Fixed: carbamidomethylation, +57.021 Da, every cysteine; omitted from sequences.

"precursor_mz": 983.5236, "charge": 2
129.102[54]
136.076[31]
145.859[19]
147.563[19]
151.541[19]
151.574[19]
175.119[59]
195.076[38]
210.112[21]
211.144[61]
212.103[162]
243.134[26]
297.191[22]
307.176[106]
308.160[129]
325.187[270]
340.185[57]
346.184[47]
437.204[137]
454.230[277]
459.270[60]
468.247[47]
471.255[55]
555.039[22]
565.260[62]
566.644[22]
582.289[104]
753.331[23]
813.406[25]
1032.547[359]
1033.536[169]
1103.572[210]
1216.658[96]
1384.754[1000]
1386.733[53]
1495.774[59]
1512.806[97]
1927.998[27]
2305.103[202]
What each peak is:
175.119: y1 +R
346.184: y3 +GN
459.270: y4 +I
1032.547: y9
1103.572: y10 +A
1216.658: y11 +L
1384.754: y13 +PA
1512.806: y14 +Q
212.103: b2 +NP
325.187: b3 +L
454.230: b4 +E
582.289: b5 +Q
1495.774: y14-NH3
195.076: b2-NH3
307.176: b3-H2O
308.160: b3-NH3
437.204: b4-NH3
565.260: b5-NH3
297.191: a3
211.144: int(PL)
243.134: int(LE)
340.185: int(PLE)
468.247: int(PLEQ)
Call: NPLEQPALAPFSEIIGNR
Estimated confidence: high
Calculated monoisotopic mass: 1965.0320 Da
Matched intensity: 82%
Bond coverage: 10 of 17
Protein match: leucine--tRNA ligase (Tb11.02.1210, Q386D9)
Species: Trypanosoma brucei
Neutral mass: 1965.033 Da
Residues whose order the peaks leave open: N1-P2, P6-A7, P10-I14, G16-N17

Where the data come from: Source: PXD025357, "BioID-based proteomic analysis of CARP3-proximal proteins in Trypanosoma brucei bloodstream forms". Taxon: Trypanosoma brucei. Conditions of this sample: material: cells; time: bloodstream form. Proteolytic enzyme: trypsin. The measurements were made on Q Exactive. Note that fragments of known charge are reported as if singly charged.